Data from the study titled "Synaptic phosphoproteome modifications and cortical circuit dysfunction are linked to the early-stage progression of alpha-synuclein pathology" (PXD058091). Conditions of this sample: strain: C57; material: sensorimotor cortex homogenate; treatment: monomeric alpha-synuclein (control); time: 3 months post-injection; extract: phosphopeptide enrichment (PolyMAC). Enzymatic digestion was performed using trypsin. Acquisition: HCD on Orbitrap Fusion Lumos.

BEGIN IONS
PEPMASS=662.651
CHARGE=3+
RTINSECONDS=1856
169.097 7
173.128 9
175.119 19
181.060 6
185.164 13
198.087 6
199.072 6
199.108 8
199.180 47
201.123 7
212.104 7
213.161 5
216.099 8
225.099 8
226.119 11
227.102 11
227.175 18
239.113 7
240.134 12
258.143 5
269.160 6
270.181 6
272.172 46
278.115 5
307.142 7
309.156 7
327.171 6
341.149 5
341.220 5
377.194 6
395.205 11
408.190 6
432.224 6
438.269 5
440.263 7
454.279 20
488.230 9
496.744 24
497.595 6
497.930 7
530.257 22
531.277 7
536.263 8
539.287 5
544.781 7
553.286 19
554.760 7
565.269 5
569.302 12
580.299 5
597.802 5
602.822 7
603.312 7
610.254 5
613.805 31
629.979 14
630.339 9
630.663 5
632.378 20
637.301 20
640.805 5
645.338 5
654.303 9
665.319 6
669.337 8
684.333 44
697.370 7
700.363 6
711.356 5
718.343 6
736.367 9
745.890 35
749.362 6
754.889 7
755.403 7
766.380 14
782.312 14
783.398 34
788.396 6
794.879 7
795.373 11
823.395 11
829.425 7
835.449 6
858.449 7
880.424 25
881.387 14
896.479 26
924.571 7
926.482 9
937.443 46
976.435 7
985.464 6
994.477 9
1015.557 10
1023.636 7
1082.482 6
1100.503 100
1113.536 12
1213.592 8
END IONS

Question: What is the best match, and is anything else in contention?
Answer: KEHKENPELVDDLS(+79.97)PR (confidence 99%)

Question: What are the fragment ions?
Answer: 175.119: y1, 272.172: y2, 782.312: y6, 881.387: y7, 994.477: y8, 258.143: b2, 395.205: b3, 766.380: b6, 432.224: b7^2, 496.744: b8^2, 553.286: b9^2, 602.822: b10^2, 454.279: y4-H3PO4, 569.302: y5-H3PO4, 684.333: y6-H3PO4, 783.398: y7-H3PO4, 896.479: y8-H3PO4, 880.424: y15-H3PO4^2, 240.134: b2-H2O, 377.194: b3-H2O, 749.362: b6-NH3, 488.230: b8-NH3^2, 544.781: b9-NH3^2, 341.149: int. ENP

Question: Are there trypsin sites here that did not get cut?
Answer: The sequence shows 2: after K1 and K4.

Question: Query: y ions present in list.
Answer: y1, y2, y6, y7 and y8.